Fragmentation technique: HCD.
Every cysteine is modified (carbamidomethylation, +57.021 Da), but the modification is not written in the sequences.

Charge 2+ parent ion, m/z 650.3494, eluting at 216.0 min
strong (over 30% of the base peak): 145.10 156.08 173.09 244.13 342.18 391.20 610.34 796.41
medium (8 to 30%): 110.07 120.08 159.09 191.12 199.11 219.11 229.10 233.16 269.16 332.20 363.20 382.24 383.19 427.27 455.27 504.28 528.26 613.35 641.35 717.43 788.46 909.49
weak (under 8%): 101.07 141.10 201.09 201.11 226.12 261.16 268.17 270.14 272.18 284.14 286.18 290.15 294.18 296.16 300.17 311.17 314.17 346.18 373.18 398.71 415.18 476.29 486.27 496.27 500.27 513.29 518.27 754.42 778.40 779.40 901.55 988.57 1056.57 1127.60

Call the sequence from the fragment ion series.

The precursor m/z of 650.3494 at charge 2+ translates to a neutral mass of 1298.684 Da.

Take water plus a proton (19.018) as the start and read the y series from the C-terminus:
y1 156.08: +137.06 = H
y2 269.16: +113.08 = L/I
y3 382.24: +113.08 = L/I
y4 513.29: +131.05 = M
y5 610.34: +97.05 = P
y6 796.41: +186.07 = W
y7 909.49: +113.08 = L/I
y8 1056.57: +147.08 = F
y9 1127.60: +71.03 = A
Remainder from the last y ion to MH+: 172.09 = possibly A + T (order not shown)

b ladder, starting at 1.007 for a proton, read from the N-terminus:
b2 173.09: +172.08 = possibly A + T (order not shown)
b3 244.13: +71.04 = A
b4 391.20: +147.07 = F
b5 504.28: +113.08 = L/I

So far the sequence reads (172.08 Da)AFLWPMLLH, with masses in place of the unread parts. Any L could be I.

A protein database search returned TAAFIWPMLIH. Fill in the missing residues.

TA weighs 172.085, for the gap of 172.08.
The peptide's calculated mass is 1298.685 Da.

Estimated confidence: 99%
Peaks accounted for:
110.07 immonium H
120.08 immonium F
145.10 a2
156.08 y1
159.09 immonium W
173.09 b2
191.12 int AF-CO
201.11 int PM-CO
219.11 int AF
226.12 b3-H2O
229.10 int PM
233.16 int FI-CO
244.13 b3
261.16 int FI
269.16 y2
272.18 int IW-CO
284.14 int WP
290.15 int AAF
300.17 int IW
332.20 int AFI
342.18 int PML
363.20 a4
373.18 b4-H2O
382.24 y3
391.20 b4
398.71 y6++
415.18 int WPM
455.27 int PMLI
476.29 a5
486.27 b5-H2O
504.28 b5
513.29 y4
518.27 int AFIW
528.26 int IWPM
610.34 y5
641.35 precursor-H2O++
796.41 y6
909.49 y7
1056.57 y8
1127.60 y9